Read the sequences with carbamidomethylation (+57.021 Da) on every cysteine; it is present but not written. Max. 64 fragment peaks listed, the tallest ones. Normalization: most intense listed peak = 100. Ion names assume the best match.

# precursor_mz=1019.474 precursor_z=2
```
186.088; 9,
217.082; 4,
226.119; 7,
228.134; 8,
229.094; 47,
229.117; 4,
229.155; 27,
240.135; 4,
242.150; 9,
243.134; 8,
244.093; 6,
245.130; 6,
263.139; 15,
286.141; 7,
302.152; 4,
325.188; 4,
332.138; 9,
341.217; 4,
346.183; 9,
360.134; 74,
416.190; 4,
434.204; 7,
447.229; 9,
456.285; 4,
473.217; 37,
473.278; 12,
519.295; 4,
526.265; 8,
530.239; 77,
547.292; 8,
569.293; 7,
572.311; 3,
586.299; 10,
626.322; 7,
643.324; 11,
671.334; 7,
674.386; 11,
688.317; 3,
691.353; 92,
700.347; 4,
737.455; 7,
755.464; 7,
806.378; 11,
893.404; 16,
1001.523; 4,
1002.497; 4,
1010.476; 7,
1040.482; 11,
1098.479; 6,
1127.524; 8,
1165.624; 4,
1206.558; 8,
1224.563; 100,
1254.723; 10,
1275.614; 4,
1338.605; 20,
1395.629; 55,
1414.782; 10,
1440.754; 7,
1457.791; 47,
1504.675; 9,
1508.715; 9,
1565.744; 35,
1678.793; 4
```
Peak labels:
- 346.183: y4
- 447.229: y5 +T
- 691.353: y7 +PF
- 806.378: y8 +D
- 893.404: y9 +S
- 1040.482: y10 +F
- 1127.524: y11 +S
- 1224.563: y12 +P
- 1338.605: y13 +N
- 1395.629: y14 +G
- 1508.715: y15 +L
- 1565.744: y16 +G
- 229.094: b2 +[+43.0058]-GQ
- 360.134: b3 +M
- 473.217: b4 +L
- 530.239: b5 +G
- 643.324: b6 +L
- 700.347: b7 +G
- 1206.558: y12-H2O
- 332.138: a3
- 1010.476: p-H2O^2
- 228.134: internal GLG
- 245.130: internal ML
- 302.152: internal MLG
- 341.217: internal LGLG
Matches: {"[+43.0058]-GQMLGLGNPSFSDPFTGGGR": 0.99}
Modifications: carbamylation on the N-terminus
Elemental formula: C87H132N26O29S
Calculated mass: 2036.9374 Da
Bonds covered: 14 of 19
Protein: Phospholipase A-2-activating protein (PLAA, Q9Y263)
Residues: 457-476
Species: Homo sapiens
Residues the ladder does not order: G1-Q2, P14-F15, G17-R20

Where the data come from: Source organism: Homo sapiens. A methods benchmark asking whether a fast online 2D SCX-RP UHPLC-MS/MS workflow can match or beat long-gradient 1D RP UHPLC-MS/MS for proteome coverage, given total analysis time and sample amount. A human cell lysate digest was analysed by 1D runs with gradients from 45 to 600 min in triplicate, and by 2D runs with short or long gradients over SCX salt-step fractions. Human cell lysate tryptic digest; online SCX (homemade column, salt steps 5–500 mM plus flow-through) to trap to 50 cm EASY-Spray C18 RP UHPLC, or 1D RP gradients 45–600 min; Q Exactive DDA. Conditions of this sample: run type: fraction series; material: cell lysate tryptic digest; method: 2D SCX-RP UHPLC-MS/MS, long gradients; fraction: SCX flow-through. Peptides were generated by digestion with trypsin. Precursors were fragmented using HCD.